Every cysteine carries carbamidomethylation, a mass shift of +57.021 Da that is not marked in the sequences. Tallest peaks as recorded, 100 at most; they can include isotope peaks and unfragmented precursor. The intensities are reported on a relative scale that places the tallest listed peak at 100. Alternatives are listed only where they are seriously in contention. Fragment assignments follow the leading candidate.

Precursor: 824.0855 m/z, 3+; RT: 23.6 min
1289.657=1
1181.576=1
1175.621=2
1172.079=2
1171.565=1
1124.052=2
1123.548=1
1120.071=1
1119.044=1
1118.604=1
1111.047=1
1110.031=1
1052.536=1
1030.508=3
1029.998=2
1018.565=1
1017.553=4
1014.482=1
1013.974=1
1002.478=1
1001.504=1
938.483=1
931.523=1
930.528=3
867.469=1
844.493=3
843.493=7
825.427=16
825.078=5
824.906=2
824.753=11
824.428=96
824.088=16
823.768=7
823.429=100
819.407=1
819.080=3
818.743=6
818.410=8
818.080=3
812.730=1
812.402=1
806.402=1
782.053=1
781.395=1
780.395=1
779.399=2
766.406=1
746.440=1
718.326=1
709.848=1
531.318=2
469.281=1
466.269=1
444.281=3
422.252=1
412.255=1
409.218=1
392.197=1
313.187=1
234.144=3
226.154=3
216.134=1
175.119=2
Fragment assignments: precursor^3 (824.09), precursor-NH3^3 (818.41), y8 (843.49), precursor-NH3^3 13C (818.74), y10 (1017.55), precursor-H2O^3 (818.08), precursor-NH3^3 13C2 (819.08), y4 (444.28), y9 (930.53), b2 (226.15), y2 (234.14), y21^2 13C (1030.51), y8 13C (844.49), y21^2 (1030.00), y12 (1175.62), y5 (531.32), y10 13C (1018.57), b4 (412.26), b12 (1181.58), b8 (766.41), b10 (938.48), y20^2 (1001.50), b21^2 13C (1014.48), y24^2 (1171.57), b11 (1052.54), y11 (1118.60), y13 (1289.66), y2-H2O (216.13), b3 (313.19), precursor-NH3^3 13C3 (819.41), b5 (469.28), b21^2 (1013.97), b23^2 (1119.04), b23-H2O^2 (1110.03), y9 13C (931.52), b9 (867.47), y7 (746.44), y14^2 (709.85), y8^2 (422.25)
Possible peptides:
1. KPSVGPAETANENGTSSPSKSPLSK - confident, 99%
Elemental formula: C103H172N30O40; Calculated mass: 2469.2347 Da; Explained intensity: 26%; Backbone bonds with an ion: 19 of 24; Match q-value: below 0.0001; Measured neutral mass: 2469.235 Da; Order taken from the database: P6-E8, S19-K20, P22-L23, S24-K25

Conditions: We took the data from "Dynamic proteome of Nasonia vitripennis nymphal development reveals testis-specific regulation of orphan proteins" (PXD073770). Taxonomy: Nasonia vitripennis. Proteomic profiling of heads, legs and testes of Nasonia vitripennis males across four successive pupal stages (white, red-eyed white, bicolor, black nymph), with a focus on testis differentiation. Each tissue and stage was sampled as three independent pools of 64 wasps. Protease: trypsin. Spectra were acquired on Q Exactive HF.